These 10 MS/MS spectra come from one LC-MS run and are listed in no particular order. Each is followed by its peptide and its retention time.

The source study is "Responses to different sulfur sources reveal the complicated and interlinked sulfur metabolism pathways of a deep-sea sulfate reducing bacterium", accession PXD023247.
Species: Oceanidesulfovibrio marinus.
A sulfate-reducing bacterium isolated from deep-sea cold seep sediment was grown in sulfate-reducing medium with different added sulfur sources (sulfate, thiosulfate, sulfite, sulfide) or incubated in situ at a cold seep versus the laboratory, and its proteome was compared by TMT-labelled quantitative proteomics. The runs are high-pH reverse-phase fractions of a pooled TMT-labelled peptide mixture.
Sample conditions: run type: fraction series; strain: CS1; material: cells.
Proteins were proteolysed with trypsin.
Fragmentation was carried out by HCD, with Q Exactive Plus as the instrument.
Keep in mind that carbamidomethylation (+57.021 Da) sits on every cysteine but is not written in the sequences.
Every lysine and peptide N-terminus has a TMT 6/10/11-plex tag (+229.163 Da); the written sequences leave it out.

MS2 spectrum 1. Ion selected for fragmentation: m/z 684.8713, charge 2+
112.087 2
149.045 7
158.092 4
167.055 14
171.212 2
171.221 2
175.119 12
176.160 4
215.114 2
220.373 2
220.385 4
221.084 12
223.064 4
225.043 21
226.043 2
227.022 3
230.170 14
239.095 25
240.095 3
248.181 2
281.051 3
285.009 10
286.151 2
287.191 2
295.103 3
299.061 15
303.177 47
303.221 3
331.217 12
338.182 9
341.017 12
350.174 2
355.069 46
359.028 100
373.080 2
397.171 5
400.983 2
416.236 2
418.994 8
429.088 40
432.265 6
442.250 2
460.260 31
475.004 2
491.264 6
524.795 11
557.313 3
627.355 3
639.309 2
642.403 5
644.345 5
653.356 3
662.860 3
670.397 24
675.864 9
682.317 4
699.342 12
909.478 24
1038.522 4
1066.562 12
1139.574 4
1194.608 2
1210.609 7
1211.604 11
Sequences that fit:
- TEPLPPSDAGR - firm, 99%
Annotation: 112.09 (Imm-R-NH3), 158.09 (y1-NH3+), 175.12 (y1+), 215.11 (y2-NH3+), 230.17 (whole tag), 286.15 (y3-NH3+), 303.18 (y3+), 303.22 (a1+), 331.22 (b1+), 350.17 (y7++), 397.17 (int(PPSD)), 432.27 (a2+), 442.25 (b2-H2O+), 460.26 (b2+), 557.31 (b3+), 642.40 (a4+), 670.40 (b4+), 675.86 (prec-H2O++), 682.32 (y7-NH3+), 699.34 (y7+), 909.48 (y9+), 1038.52 (y10+), 1066.56 (b8+)
Elution time: 18.0 minutes

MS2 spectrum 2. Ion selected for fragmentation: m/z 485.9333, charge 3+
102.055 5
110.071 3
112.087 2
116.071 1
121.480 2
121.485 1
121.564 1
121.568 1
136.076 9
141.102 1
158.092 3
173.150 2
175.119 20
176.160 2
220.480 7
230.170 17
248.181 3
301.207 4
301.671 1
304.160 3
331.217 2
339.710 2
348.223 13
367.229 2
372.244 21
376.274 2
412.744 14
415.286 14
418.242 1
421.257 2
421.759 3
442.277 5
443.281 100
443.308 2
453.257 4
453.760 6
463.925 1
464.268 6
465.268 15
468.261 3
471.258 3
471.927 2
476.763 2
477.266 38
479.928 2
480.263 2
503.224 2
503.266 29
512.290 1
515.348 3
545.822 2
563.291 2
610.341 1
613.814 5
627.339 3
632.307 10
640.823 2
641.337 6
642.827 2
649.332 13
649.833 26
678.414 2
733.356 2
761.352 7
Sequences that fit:
- TGDEEYKR - firm, 99%
Annotation: 102.06 (Imm-E), 112.09 (Imm-R-NH3), 136.08 (Imm-Y), 158.09 (y1-NH3+), 175.12 (y1+), 230.17 (whole tag), 331.22 (b1+), 339.71 (y3-NH3++), 348.22 (y3++), 412.74 (y4++), 468.26 (y5-H2O++), 477.27 (y5++), 479.93 (prec-H2O+++), 480.26 (prec-H2O+++ 13C), 503.27 (b3+), 515.35 (y2-NH3+), 563.29 (y7++), 632.31 (b4+), 641.34 (b7++), 678.41 (y3-NH3+), 733.36 (a5+), 761.35 (b5+)
Elution time: 10.0 minutes

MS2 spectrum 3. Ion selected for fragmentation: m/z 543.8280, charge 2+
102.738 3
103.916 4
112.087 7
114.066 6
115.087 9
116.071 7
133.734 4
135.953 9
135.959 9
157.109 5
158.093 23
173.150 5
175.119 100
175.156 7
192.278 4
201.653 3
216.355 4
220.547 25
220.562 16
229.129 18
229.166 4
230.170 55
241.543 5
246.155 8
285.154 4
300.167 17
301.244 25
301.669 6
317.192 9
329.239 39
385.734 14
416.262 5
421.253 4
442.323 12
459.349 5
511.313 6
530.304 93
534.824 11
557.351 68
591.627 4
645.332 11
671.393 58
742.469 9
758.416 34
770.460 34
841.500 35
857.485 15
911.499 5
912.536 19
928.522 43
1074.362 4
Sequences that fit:
- VLDNVAAR - firm, 99%
Annotation: 112.09 (Imm-R-NH3), 157.11 (y1-H2O+), 158.09 (y1-NH3+), 175.12 (y1+), 229.13 (y2-NH3+), 230.17 (whole tag), 246.16 (y2+), 285.15 (int(NVA)), 300.17 (y3-NH3+), 301.24 (a1+), 317.19 (y3+), 329.24 (b1+), 416.26 (y4+), 442.32 (b2+), 530.30 (y5+), 534.82 (prec-H2O++), 557.35 (b3+), 645.33 (y6+), 671.39 (b4+), 742.47 (a5+), 758.42 (y7+), 770.46 (b5+), 841.50 (b6+), 912.54 (b7+)
Elution time: 23.5 minutes

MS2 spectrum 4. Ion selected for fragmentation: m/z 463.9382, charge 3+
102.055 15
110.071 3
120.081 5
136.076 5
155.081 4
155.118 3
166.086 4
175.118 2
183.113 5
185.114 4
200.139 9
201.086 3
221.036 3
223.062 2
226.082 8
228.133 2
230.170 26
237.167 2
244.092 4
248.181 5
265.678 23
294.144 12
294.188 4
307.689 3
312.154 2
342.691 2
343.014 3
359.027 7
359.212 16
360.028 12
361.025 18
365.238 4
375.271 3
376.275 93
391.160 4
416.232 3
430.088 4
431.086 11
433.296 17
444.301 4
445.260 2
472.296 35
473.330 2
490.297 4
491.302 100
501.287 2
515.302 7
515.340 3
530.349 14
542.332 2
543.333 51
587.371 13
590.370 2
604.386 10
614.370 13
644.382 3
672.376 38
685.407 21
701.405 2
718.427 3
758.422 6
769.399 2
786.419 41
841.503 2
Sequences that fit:
- ELAENIDK - firm, 99%
Annotation: 102.06 (Imm-E), 200.14 (int(NI-CO)), 201.09 (int(AE)), 226.08 (int(EN-H2O)), 228.13 (int(NI)), 230.17 (whole tag), 244.09 (int(EN)), 359.21 (b1+), 376.28 (y1+), 444.30 (a2+), 472.30 (b2+), 491.30 (y2+), 515.34 (a3+), 543.33 (b3+), 604.39 (y3+), 644.38 (a4+), 672.38 (b4+), 701.41 (y4-NH3+), 718.43 (y4+), 758.42 (a5+), 769.40 (b5-NH3+), 786.42 (b5+)
Elution time: 26.7 minutes

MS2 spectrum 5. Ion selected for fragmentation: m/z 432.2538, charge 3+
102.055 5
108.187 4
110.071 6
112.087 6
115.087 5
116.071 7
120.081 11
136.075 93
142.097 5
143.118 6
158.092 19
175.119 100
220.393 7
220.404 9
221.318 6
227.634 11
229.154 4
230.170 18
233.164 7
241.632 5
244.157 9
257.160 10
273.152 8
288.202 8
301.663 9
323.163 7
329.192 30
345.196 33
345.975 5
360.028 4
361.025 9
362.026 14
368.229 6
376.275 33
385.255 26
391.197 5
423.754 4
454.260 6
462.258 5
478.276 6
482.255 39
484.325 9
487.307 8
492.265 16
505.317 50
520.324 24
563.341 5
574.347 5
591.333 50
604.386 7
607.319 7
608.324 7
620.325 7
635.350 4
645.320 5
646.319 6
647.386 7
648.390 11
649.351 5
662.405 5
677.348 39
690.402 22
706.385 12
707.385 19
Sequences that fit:
- TMTGGIEK - firm, 98%
Annotation: 102.06 (Imm-E), 230.17 (whole tag), 244.16 (y2-H2O++), 376.28 (y1+), 462.26 (b2+), 487.31 (y2-H2O+), 505.32 (y2+), 620.33 (b4+), 649.35 (a5+), 677.35 (b5+)
Probable co-eluting peptide: DHYYVPLR (3+, m/z 431.24): 175.12 (y1+), 288.20 (y2+), 385.26 (y3+), 482.26 (b2+), 484.33 (y4+), 645.32 (b3+), 647.39 (y5+)
Elution time: 23.8 minutes

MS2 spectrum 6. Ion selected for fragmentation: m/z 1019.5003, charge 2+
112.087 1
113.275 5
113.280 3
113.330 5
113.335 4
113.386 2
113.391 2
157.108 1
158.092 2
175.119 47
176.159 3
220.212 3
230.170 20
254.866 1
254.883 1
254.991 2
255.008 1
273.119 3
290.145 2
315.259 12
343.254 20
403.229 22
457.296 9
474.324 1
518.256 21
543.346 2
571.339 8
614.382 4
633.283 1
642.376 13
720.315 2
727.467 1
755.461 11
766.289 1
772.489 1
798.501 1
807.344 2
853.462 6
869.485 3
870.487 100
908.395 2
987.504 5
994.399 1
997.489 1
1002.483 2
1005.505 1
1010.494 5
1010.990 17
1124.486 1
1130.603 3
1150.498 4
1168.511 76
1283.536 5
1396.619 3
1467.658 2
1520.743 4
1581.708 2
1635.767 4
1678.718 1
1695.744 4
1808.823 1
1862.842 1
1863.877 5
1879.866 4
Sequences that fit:
- INNALDPYTSSDDIDR - firm, 99%
Annotation: 112.09 (Imm-R-NH3), 157.11 (y1-H2O+), 158.09 (y1-NH3+), 175.12 (y1+), 230.17 (whole tag), 273.12 (y2-NH3+), 290.15 (y2+), 315.26 (a1+), 343.25 (b1+), 403.23 (y3+), 457.30 (b2+), 518.26 (y4+), 543.35 (a3+), 571.34 (b3+), 614.38 (a4+), 633.28 (y5+), 642.38 (b4+), 720.32 (y6+), 727.47 (a5+), 755.46 (b5+), 807.34 (y7+), 853.46 (b6-NH3+), 870.49 (b6+), 908.40 (y8+), 1010.49 (prec-H2O++), 1010.99 (prec-NH3++), 1130.60 (b8+), 1150.50 (y10-H2O+), 1168.51 (y10+), 1283.54 (y11+), 1396.62 (y12+), 1467.66 (y13+), 1520.74 (b12+), 1581.71 (y14+), 1635.77 (b13+), 1678.72 (y15-NH3+), 1695.74 (y15+), 1863.88 (b15+)
Elution time: 34.8 minutes

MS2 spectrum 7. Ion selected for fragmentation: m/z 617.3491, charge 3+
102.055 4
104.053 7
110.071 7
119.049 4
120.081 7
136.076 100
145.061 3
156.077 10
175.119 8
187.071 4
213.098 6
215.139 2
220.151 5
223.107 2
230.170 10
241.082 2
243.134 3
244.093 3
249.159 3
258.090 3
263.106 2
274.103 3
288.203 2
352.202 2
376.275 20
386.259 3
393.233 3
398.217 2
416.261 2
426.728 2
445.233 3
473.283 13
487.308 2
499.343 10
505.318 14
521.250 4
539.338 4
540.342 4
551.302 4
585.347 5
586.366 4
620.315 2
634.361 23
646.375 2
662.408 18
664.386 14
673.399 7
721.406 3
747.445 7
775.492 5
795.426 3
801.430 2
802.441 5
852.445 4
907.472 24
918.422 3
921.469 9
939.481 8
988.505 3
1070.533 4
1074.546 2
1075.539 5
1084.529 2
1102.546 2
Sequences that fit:
- GVLYISGEESLGQLR - firm, 99%
Annotation: 102.06 (Imm-E), 136.08 (Imm-Y), 145.06 (int(SG)), 175.12 (y1+), 187.07 (int(GE)), 230.17 (whole tag), 274.10 (int(SGE)), 288.20 (y2+), 386.26 (b2+), 416.26 (y3+), 473.28 (y4+), 499.34 (b3+), 586.37 (y5+), 662.41 (b4+), 673.40 (y6+), 775.49 (b5+), 802.44 (y7+), 988.51 (y9+), 1075.54 (y10+)
Probable co-eluting peptide: YASLMGSYIEEK (3+, m/z 617.00): 376.28 (y1+), 505.32 (y2+), 551.30 (b3+), 634.36 (y3+), 664.39 (b4+), 747.45 (y4+), 795.43 (b5+), 852.45 (b6+), 939.48 (b7+), 1102.55 (b8+)
Elution time: 44.3 minutes

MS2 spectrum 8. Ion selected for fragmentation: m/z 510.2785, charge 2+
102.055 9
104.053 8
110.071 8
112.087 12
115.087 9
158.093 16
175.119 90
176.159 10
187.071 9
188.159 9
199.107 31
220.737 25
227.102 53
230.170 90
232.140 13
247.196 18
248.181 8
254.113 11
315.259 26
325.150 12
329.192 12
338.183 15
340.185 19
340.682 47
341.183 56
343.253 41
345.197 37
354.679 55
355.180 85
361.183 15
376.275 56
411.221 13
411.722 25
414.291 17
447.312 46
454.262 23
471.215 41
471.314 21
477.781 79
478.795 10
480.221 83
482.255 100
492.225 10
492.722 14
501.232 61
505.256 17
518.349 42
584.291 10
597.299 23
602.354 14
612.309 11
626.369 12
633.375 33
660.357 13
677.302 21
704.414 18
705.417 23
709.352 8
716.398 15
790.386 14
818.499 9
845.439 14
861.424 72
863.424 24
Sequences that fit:
- LAGMNER - firm, 99%
Annotation: 102.06 (Imm-E), 104.05 (Imm-M), 112.09 (Imm-R-NH3), 158.09 (y1-NH3+), 175.12 (y1+), 230.17 (whole tag), 315.26 (a1+), 343.25 (b1+), 414.29 (b2+), 471.31 (b3+), 602.35 (b4+), 677.30 (y6+), 716.40 (b5+), 845.44 (b6+)
Elution time: 18.0 minutes

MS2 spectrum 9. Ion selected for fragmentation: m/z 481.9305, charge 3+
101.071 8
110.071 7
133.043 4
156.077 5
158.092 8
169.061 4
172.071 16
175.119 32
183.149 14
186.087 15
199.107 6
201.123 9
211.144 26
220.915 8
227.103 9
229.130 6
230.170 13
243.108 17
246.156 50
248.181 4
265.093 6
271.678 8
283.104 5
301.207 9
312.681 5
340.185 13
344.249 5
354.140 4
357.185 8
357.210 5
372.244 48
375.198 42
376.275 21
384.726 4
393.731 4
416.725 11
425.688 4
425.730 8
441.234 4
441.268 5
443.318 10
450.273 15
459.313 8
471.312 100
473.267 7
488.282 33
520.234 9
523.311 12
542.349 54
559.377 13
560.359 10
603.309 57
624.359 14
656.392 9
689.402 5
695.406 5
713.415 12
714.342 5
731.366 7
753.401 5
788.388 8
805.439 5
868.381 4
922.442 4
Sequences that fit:
- AAVANGQDIEAR - firm, 99%
Annotation: 101.07 (Imm-Q), 158.09 (y1-NH3+), 172.07 (int(NG)), 175.12 (y1+), 186.09 (int(AN)), 229.13 (y2-NH3+), 230.17 (whole tag), 243.11 (int(ANG)), 246.16 (y2+), 301.21 (b1+), 344.25 (a2+), 357.19 (y3-H2O+), 372.24 (b2+), 375.20 (y3+), 443.32 (a3+), 471.31 (b3+), 488.28 (y4+), 542.35 (b4+), 603.31 (y5+), 656.39 (b5+), 695.41 (b6-H2O+), 713.42 (b6+), 714.34 (y6-NH3+), 731.37 (y6+), 788.39 (y7+)
Elution time: 15.7 minutes

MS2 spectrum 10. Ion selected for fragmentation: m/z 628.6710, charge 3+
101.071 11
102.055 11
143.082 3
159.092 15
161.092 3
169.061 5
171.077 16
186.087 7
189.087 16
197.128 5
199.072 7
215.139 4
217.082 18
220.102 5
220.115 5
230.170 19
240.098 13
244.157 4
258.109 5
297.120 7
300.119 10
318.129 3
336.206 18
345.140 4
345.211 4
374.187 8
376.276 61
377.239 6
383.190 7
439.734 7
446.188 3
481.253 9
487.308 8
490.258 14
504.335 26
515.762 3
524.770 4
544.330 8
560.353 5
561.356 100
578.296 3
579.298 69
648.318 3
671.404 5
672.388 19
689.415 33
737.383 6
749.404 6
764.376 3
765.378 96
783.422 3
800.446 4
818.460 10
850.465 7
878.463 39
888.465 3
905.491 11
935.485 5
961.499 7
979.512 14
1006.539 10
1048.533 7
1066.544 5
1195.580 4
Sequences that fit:
- FSDWITSEQGQK - firm, 99%
Annotation: 101.07 (Imm-Q), 102.06 (Imm-E), 159.09 (Imm-W), 161.09 (int(TS-CO)), 171.08 (int(TS-H2O)), 186.09 (int(QG)), 189.09 (int(TS)), 197.13 (int(IT-H2O)), 199.07 (int(SE-H2O)), 215.14 (int(IT)), 217.08 (int(SE)), 230.17 (whole tag), 240.10 (int(EQ-H2O)), 244.16 (y2-NH3++), 258.11 (int(EQ)), 300.12 (int(TSE-H2O)), 318.13 (int(TSE)), 345.14 (int(SEQ)), 345.21 (y4++), 376.28 (y1+), 377.24 (b1+), 446.19 (int(TSEQ)), 487.31 (y2-NH3+), 504.34 (y2+), 544.33 (y3-NH3+), 561.36 (y3+), 579.30 (b3+), 671.40 (y4-H2O+), 672.39 (y4-NH3+), 689.42 (y4+), 737.38 (a4+), 765.38 (b4+), 800.45 (y5-H2O+), 818.46 (y5+), 850.47 (a5+), 878.46 (b5+), 888.47 (y6-NH3+), 905.49 (y6+), 961.50 (b6-H2O+), 979.51 (b6+), 1006.54 (y7+), 1048.53 (b7-H2O+), 1066.54 (b7+), 1195.58 (b8+)
Elution time: 41.5 minutes